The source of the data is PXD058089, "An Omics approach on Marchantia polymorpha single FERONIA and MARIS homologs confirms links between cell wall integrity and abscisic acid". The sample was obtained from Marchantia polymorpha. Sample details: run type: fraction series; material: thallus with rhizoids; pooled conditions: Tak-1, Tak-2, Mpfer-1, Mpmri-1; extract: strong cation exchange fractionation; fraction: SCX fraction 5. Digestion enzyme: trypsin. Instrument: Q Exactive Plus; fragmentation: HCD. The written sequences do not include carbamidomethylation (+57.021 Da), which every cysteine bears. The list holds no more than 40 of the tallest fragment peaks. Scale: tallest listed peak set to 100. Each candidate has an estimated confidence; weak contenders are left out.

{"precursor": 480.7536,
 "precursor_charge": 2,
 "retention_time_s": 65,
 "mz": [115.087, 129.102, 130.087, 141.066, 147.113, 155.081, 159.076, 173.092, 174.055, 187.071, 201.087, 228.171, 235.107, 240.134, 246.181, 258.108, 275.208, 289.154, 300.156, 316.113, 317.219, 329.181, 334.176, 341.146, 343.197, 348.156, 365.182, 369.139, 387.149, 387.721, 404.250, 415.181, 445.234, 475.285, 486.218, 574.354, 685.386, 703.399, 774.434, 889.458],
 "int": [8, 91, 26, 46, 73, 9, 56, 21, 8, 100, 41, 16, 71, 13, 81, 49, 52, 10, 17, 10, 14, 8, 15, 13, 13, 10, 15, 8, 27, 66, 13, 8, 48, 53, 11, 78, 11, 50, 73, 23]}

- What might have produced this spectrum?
  ADAEVAEKK
Est. probability: 99%
Other contenders: none found

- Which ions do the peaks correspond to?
  147.113 y1 +K, 275.208 y2 +K, 404.250 y3 +E, 475.285 y4 +A, 574.354 y5 +V, 703.399 y6 +E, 774.434 y7 +A, 387.721 y7++, 889.458 y8 +D, 445.234 y8++, 187.071 b2 +AD, 258.108 b3 +A, 387.149 b4 +E, 486.218 b5 +V, 129.102 y1-H2O, 130.087 y1-NH3, 685.386 y6-H2O, 343.197 y6-H2O++, 369.139 b4-H2O, 159.076 a2, 173.092 int. AE-CO, 201.087 int. AE, 300.156 int. AEV, 316.113 int. DAE, 329.181 int. AEK, 415.181 int. DAEV

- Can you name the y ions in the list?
  y1, y2, y3, y4, y5, y6, y7 and y8.

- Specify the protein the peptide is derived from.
  NAD(P)-binding domain-containing protein (AXG93_1712s1040, A0A176W156), residues 636 to 644 (other genes whose proteins hold it: 1).

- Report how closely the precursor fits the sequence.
  Calculated m/z: 480.7535; error: +0.3 ppm.

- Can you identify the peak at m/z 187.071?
  The signal at m/z 187.071 corresponds to b2, namely the first 2 residues (AD), charge 1+.